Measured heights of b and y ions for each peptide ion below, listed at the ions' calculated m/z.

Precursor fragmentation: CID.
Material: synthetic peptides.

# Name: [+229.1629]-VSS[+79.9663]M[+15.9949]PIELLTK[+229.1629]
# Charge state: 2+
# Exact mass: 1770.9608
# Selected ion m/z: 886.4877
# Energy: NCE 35
| Mass | norm. int. | ion |
| ---: | ---: | ---: |
| 329.239 | 0.260 | b1 |
| 376.276 | 0.260 | y1 |
| 416.271 | 0.150 | b2 |
| 416.771 | 0.020 | y5++ |
| 473.313 | 0.060 | y6++ |
| 477.323 | 0.300 | y2 |
| 521.839 | 0.020 | y7++ |
| 583.269 | 0.060 | b3 |
| 590.407 | 0.210 | y3 |
| 595.357 | 0.010 | y8++ |
| 678.856 | 0.020 | y9++ |
| 703.492 | 0.340 | y4 |
| 722.372 | 0.050 | y10++ |
| 730.304 | 0.100 | b4 |
| 827.357 | 0.110 | b5 |
| 832.534 | 0.360 | y5 |
| 940.441 | 0.040 | b6 |
| 945.618 | 0.030 | y6 |
| 1042.671 | 1.000 | y7 |
| 1069.484 | 0.140 | b7 |
| 1182.568 | 0.070 | b8 |
| 1189.706 | 0.450 | y8 |
| 1295.652 | 0.110 | b9 |
| 1356.705 | 0.030 | y9 |
| 1396.700 | 0.040 | b10 |
| 1443.737 | 0.090 | y10 |
END

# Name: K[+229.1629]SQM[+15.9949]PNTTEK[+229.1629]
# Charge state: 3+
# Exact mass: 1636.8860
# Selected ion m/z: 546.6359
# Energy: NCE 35
| Mass | norm. int. | ion |
| ---: | ---: | ---: |
| 360.699 | 0.824 | b4++ |
| 376.276 | 0.274 | y1 |
| 409.226 | 0.039 | b5++ |
| 445.297 | 0.098 | b2 |
| 459.758 | 1.000 | y6++ |
| 466.247 | 0.274 | b6++ |
| 505.318 | 0.373 | y2 |
| 516.771 | 0.392 | b7++ |
| 533.276 | 0.255 | y7++ |
| 567.295 | 0.314 | b8++ |
| 573.356 | 0.255 | b3 |
| 597.305 | 0.059 | y8++ |
| 606.366 | 0.314 | y3 |
| 631.816 | 0.314 | b9++ |
| 640.821 | 0.020 | y9++ |
| 707.414 | 0.157 | y4 |
| 720.391 | 0.863 | b4 |
| 821.457 | 0.020 | y5 |
| 918.509 | 0.255 | y6 |
END

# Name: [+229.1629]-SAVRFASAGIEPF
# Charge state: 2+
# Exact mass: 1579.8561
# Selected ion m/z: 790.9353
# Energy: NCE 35
| Mass | norm. int. | ion |
| ---: | ---: | ---: |
| 263.139 | 0.162 | y2 |
| 317.202 | 0.010 | b1 |
| 388.239 | 0.010 | b2 |
| 431.261 | 0.020 | b6++ |
| 474.777 | 0.020 | b7++ |
| 487.308 | 0.020 | b3 |
| 505.266 | 0.061 | y4 |
| 510.295 | 0.040 | b8++ |
| 538.806 | 0.071 | b9++ |
| 547.785 | 0.030 | y10++ |
| 562.287 | 0.010 | y5 |
| 595.348 | 0.263 | b10++ |
| 597.319 | 0.010 | y11++ |
| 632.838 | 0.010 | y12++ |
| 633.324 | 0.020 | y6 |
| 643.409 | 0.061 | b4 |
| 659.869 | 1.000 | b11++ |
| 708.396 | 0.232 | b12++ |
| 720.356 | 0.051 | y7 |
| 861.514 | 0.051 | b6 |
| 948.546 | 0.040 | b7 |
| 1019.584 | 0.040 | b8 |
| 1076.605 | 0.051 | b9 |
| 1094.563 | 0.020 | y10 |
| 1189.689 | 0.151 | b10 |
| 1193.631 | 0.010 | y11 |
| 1264.668 | 0.010 | y12 |
| 1318.732 | 0.394 | b11 |
END

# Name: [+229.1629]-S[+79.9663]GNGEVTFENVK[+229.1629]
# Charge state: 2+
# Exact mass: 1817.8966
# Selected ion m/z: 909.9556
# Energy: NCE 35
| Mass | norm. int. | ion |
| ---: | ---: | ---: |
| 376.276 | 0.410 | y1 |
| 397.169 | 0.120 | b1 |
| 454.190 | 0.010 | b2 |
| 475.344 | 0.140 | y2 |
| 483.777 | 0.020 | y6++ |
| 568.233 | 0.100 | b3 |
| 589.387 | 0.390 | y3 |
| 625.254 | 0.070 | b4 |
| 626.343 | 0.030 | y9++ |
| 683.364 | 0.030 | y10++ |
| 711.875 | 0.020 | y11++ |
| 718.430 | 0.240 | y4 |
| 754.297 | 0.330 | b5 |
| 853.365 | 1.000 | b6 |
| 865.498 | 0.350 | y5 |
| 966.546 | 0.540 | y6 |
| 1065.614 | 0.350 | y7 |
| 1101.482 | 0.020 | b8 |
| 1194.657 | 0.080 | y8 |
| 1230.524 | 0.190 | b9 |
| 1251.678 | 0.180 | y9 |
| 1344.567 | 0.060 | b10 |
| 1365.721 | 0.060 | y10 |
| 1422.743 | 0.340 | y11 |
| 1443.635 | 0.170 | b11 |
END

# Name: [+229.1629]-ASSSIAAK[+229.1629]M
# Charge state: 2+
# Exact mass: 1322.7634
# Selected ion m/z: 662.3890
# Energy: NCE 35
| Mass | norm. int. | ion |
| ---: | ---: | ---: |
| 301.207 | 0.140 | b1 |
| 388.239 | 0.100 | b2 |
| 468.773 | 0.020 | y7++ |
| 475.271 | 0.070 | b3 |
| 507.316 | 0.190 | y2 |
| 562.303 | 0.170 | b4 |
| 578.353 | 0.250 | y3 |
| 587.863 | 1.000 | b8++ |
| 649.390 | 0.280 | y4 |
| 675.387 | 0.160 | b5 |
| 746.425 | 0.190 | b6 |
| 762.474 | 0.120 | y5 |
| 817.462 | 0.170 | b7 |
| 849.507 | 0.140 | y6 |
| 936.539 | 0.130 | y7 |
| 1023.571 | 0.280 | y8 |
END

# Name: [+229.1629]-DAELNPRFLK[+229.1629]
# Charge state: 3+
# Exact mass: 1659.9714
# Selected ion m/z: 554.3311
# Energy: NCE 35
| Mass | norm. int. | ion |
| ---: | ---: | ---: |
| 345.197 | 0.458 | b1 |
| 376.276 | 0.750 | y1 |
| 416.234 | 0.167 | b2 |
| 445.295 | 0.750 | y5++ |
| 489.360 | 0.542 | y2 |
| 502.316 | 0.208 | y6++ |
| 513.282 | 0.708 | b7++ |
| 558.858 | 0.292 | y7++ |
| 586.817 | 0.042 | b8++ |
| 636.428 | 0.917 | y3 |
| 643.359 | 0.208 | b9++ |
| 658.361 | 1.000 | b4 |
| 772.404 | 0.917 | b5 |
END